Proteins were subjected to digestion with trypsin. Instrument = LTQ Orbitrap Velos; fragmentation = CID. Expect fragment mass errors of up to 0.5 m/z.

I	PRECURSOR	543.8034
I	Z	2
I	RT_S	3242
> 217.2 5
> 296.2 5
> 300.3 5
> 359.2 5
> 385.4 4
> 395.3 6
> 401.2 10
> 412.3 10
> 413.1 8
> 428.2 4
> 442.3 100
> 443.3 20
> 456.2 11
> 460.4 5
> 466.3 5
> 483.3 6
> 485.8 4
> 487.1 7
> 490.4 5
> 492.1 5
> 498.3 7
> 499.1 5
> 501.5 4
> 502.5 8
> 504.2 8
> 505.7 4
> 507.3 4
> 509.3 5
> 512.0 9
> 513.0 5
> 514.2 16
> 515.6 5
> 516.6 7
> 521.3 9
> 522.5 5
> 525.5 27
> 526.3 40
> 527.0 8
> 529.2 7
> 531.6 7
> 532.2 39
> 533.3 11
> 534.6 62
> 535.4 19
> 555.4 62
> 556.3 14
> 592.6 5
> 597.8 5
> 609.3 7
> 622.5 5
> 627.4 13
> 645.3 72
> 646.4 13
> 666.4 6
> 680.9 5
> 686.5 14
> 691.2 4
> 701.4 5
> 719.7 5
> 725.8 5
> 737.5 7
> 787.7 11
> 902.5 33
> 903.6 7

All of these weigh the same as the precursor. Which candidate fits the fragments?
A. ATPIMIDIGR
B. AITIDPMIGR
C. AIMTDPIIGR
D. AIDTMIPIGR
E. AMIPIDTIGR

(D)
Series b and y, matched ions: 3 for A, 3 for B, 3 for C, 9 for D and 3 for E.

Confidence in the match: 99%
Ions assigned: y4 (442.3) | y5 (555.4) | y6 (686.5) | y7 (787.7) | y8 (902.5) | b3 (300.3) | b4 (401.2) | b5 (532.2) | b6 (645.3) | b5-H2O (514.2) | b6-H2O (627.4) | parent-H2O++ (534.6) | y4 13C (443.3) | b5 13C (533.3) | y5 13C (556.3) | b6 13C (646.4) | y8 13C (903.6)